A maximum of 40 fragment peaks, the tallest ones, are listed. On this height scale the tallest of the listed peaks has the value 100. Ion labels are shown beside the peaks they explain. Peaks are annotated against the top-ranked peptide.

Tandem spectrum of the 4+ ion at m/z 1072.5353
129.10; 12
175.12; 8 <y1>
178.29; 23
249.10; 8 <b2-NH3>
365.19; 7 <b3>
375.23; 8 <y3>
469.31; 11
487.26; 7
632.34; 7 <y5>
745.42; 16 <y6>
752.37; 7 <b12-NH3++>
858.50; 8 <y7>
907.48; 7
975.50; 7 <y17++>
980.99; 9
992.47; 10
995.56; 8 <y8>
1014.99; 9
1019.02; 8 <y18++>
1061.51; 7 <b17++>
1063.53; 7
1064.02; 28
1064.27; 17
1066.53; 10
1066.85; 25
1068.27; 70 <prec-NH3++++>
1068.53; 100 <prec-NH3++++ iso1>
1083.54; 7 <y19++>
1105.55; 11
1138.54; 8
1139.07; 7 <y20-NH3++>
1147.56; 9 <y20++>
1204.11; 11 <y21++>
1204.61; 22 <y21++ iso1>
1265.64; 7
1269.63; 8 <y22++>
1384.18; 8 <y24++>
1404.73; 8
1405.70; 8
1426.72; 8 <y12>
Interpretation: QHVEHYDKIQELTQMLQESHSSLVSTNEHLLQELSR (0.90)
Modified residues: none
Molecular formula: C183H292N54O63S
Precursor error: +2.2 ppm
Explained intensity: 61%
Bond coverage: 15 of 35
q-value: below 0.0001
Precursor neutral mass: 4286.112 Da

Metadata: The origin of the sample is Mus musculus. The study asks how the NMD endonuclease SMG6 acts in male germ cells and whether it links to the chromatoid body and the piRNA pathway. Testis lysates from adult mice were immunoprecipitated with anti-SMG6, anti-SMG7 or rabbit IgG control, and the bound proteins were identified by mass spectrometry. Adult mouse testis lysate in nondenaturing buffer; IP with anti-SMG6, anti-SMG7 or rabbit IgG on Dynabeads Protein G; washed; nanoLC (C18, 30 min gradient) Orbitrap MS with HCD data-dependent acquisition. The sample: material: chromatoid body from testis; genotype: Smg6 germ-cell conditional knockout (Ngn3-Cre); extract: DDX4 immunoprecipitation (chromatoid body isolation). Protease used: trypsin. How were the spectra acquired? On LTQ Orbitrap Elite, using HCD.